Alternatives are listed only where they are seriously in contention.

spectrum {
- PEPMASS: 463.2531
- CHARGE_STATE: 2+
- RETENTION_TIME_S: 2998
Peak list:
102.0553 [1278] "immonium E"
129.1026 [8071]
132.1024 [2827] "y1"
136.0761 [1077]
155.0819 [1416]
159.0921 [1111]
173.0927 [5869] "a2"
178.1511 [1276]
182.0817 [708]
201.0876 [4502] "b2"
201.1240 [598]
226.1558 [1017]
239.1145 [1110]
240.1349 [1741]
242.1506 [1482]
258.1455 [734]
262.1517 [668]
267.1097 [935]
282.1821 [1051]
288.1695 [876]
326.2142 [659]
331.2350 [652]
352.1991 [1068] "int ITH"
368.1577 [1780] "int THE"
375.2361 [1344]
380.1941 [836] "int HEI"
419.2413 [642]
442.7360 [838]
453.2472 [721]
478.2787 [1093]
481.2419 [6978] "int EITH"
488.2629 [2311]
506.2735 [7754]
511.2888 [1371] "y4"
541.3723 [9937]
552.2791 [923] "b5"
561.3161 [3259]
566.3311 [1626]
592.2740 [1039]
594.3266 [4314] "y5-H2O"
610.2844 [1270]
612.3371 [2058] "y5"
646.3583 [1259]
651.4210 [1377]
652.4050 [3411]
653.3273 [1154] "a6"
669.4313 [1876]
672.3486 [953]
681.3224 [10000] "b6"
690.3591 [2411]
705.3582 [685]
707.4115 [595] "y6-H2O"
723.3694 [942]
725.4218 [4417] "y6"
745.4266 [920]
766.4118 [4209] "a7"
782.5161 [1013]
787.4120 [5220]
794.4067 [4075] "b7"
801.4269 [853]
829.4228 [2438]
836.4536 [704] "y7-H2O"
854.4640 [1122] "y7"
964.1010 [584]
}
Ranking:
1. AEITHEII [very high]
PTMs: none | Explained intensity: 43% | Bond coverage: 7 of 7 | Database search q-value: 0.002 | Protein match: Fanconi anemia group C protein (FANCC, Q00597) | Location: 516-523 | Organism: Homo sapiens | Neutral mass: 924.492 Da | Order not fixed by the main ion series: none
Likely co-fragmented peptide: RVYSPPEWISR [z=3] - 262.1517 (y2), 375.2361 (y3), 419.2413 (b3), 506.2735 (b4), 561.3161 (y4), 690.3591 (y5), 787.4120 (y6), 829.4228 (b7)

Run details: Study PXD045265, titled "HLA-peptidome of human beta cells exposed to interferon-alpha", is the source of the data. Organism(s): Homo sapiens. The spectra come from peptides that were not subjected to protease digestion. Measured on Q Exactive HF.